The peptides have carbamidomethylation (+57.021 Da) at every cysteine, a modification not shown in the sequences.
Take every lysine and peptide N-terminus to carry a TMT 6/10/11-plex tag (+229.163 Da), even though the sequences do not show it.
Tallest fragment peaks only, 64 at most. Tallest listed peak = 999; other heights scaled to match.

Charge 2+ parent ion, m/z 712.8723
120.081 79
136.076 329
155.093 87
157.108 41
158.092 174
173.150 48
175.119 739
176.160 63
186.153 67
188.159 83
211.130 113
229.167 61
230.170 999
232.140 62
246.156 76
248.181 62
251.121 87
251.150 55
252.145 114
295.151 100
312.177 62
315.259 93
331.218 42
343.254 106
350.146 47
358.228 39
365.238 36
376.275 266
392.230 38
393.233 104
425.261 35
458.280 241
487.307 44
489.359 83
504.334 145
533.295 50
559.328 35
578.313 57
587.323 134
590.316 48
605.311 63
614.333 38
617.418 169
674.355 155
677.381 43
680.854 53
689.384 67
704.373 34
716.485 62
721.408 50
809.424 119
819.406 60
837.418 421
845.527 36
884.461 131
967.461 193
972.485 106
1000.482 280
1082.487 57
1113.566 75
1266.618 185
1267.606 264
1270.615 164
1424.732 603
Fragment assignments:
175.119: y1+
312.177: y2+
425.261: y3+
967.461: y7+
1082.487: y8+
343.254: b1+
458.280: b2+
587.323: b3+
674.355: b4+
837.418: b5+
1000.482: b6+
1113.566: b7+
157.108: y1-H2O+
158.092: y1-NH3+
295.151: y2-NH3+
819.406: b5-H2O+
315.259: a1+
559.328: a3+
809.424: a5+
972.485: a6+
1424.732: precursor+
136.076: Y immonium
230.170: tag ion
Sequences that fit:
  LDESYYLHR, high
Mods: only the fixed ones | Calculated mass: 1423.7299 Da | Backbone bonds with an ion: 8 of 8 | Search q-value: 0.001 | Observed mass: 1423.730 Da | Order not shown by the fragments: none

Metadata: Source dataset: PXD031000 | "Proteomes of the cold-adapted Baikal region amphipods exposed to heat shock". Conditions of this sample: organism: Eulimnogammarus cyaneus; material: whole body; mixed conditions: heat shock (24.6 °C, 24 h), control 6 °C before and after exposition, pooled reference. Peptides were produced with trypsin as the protease. Instrument used: Q Exactive. The software merged each recognised isotope cluster into one peak at charge 1.